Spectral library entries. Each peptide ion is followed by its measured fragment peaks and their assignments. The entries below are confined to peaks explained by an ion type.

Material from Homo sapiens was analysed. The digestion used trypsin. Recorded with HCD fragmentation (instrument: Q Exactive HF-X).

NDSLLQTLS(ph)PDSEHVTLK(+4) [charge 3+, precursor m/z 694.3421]
m/z 201.1238, intensity 18, assignment internal SL
m/z 202.0823, intensity 30, assignment a2
m/z 212.0668, intensity 13, assignment b2-H2O
m/z 212.1028, intensity 8, assignment internal QT-H2O
m/z 213.0506, intensity 12, assignment b2-NH3
m/z 215.1398, intensity 7, assignment internal TL
m/z 230.0774, intensity 100, assignment b2
m/z 230.1131, intensity 7, assignment internal QT
m/z 242.1502, intensity 33, assignment internal LQ
m/z 264.2222, intensity 11, assignment y2
m/z 299.0987, intensity 88, assignment b3-H2O
m/z 314.2072, intensity 7, assignment internal SLL
m/z 317.1092, intensity 43, assignment b3
m/z 325.1873, intensity 9, assignment internal LQT-H2O
m/z 343.1981, intensity 13, assignment internal LQT
m/z 365.2701, intensity 38, assignment y3
m/z 412.1780, intensity 34, assignment b4-H2O
m/z 413.1718, intensity 9, assignment b4-NH3
m/z 430.1926, intensity 16, assignment b4
m/z 464.3388, intensity 9, assignment y4
m/z 515.2792, intensity 23, assignment y9²⁺
m/z 549.7907, intensity 53, assignment y10-H3PO4²⁺
m/z 601.3995, intensity 12, assignment y5
m/z 606.3326, intensity 23, assignment y11-H3PO4²⁺
m/z 656.8577, intensity 34, assignment y12-H3PO4²⁺
m/z 665.2901, intensity 8, assignment internal PDSEHV
m/z 705.8431, intensity 6, assignment y12²⁺
m/z 720.8828, intensity 14, assignment y13-H3PO4²⁺
m/z 760.8671, intensity 6, assignment y13-H2O²⁺
m/z 761.3668, intensity 12, assignment y13-NH3²⁺
m/z 777.4243, intensity 26, assignment y14-H3PO4²⁺
m/z 817.4781, intensity 29, assignment y7
m/z 877.4857, intensity 10, assignment y16-H3PO4²⁺
m/z 932.4936, intensity 13, assignment y8
m/z 1011.5342, intensity 10, assignment y9-H2O
m/z 1029.5547, intensity 69, assignment y9
m/z 1098.5751, intensity 20, assignment y10-H3PO4
m/z 1196.5475, intensity 12, assignment y10
m/z 1211.6577, intensity 28, assignment y11-H3PO4
m/z 1309.6436, intensity 8, assignment y11
m/z 1312.7090, intensity 25, assignment y12-H3PO4
m/z 1410.6847, intensity 9, assignment y12
Confidence in the match: firm, 99%

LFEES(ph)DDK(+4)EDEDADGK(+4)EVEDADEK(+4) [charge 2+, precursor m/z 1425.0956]
m/z 233.1651, intensity 3, assignment a2
m/z 261.1604, intensity 3, assignment b2
m/z 262.1705, intensity 4, assignment y2-H2O
m/z 280.1802, intensity 6, assignment y2
m/z 395.2061, intensity 3, assignment y3
m/z 466.2455, intensity 10, assignment y4
m/z 581.2697, intensity 7, assignment y5
m/z 703.2904, intensity 3, assignment b6-H3PO4
m/z 710.3156, intensity 6, assignment y6
m/z 809.3841, intensity 5, assignment y7
m/z 818.3129, intensity 2, assignment b7-H3PO4
m/z 916.3126, intensity 2, assignment b7
m/z 938.4215, intensity 5, assignment y8
m/z 1024.9624, intensity 3, assignment y18²⁺
m/z 1079.4972, intensity 2, assignment b9-H3PO4
m/z 1109.5366, intensity 2, assignment y10-H2O
m/z 1127.5706, intensity 18, assignment y10
m/z 1181.5120, intensity 5, assignment y21-H3PO4²⁺
m/z 1194.5076, intensity 5, assignment b10-H3PO4
m/z 1228.0167, intensity 3, assignment b21²⁺
m/z 1236.5388, intensity 7, assignment b22-H3PO4²⁺
m/z 1246.0330, intensity 3, assignment y22-H3PO4²⁺
m/z 1285.5111, intensity 3, assignment b22²⁺
m/z 1292.5100, intensity 4, assignment b10
m/z 1295.6124, intensity 2, assignment y12-H2O
m/z 1313.6213, intensity 9, assignment y12
m/z 1323.5652, intensity 3, assignment b11-H3PO4
m/z 1376.1052, intensity 100, assignment precursor-H3PO4²⁺
m/z 1416.1041, intensity 2, assignment precursor-H2O²⁺
m/z 1428.6509, intensity 3, assignment y13
m/z 1438.5974, intensity 5, assignment b12-H3PO4
m/z 1536.5503, intensity 2, assignment b12
m/z 1557.6907, intensity 5, assignment y14
m/z 1607.5935, intensity 2, assignment b13
m/z 1624.6573, intensity 10, assignment b14-H3PO4
m/z 1654.6949, intensity 3, assignment y15-H2O
m/z 1672.7092, intensity 4, assignment y15
m/z 1722.6377, intensity 3, assignment b14
m/z 1801.7684, intensity 3, assignment y16
m/z 1933.8734, intensity 5, assignment y17
m/z 2031.8971, intensity 2, assignment y18-NH3
m/z 2041.8842, intensity 2, assignment b18-H3PO4
m/z 2285.9619, intensity 4, assignment b20-H3PO4
Confidence in the match: firm, 99%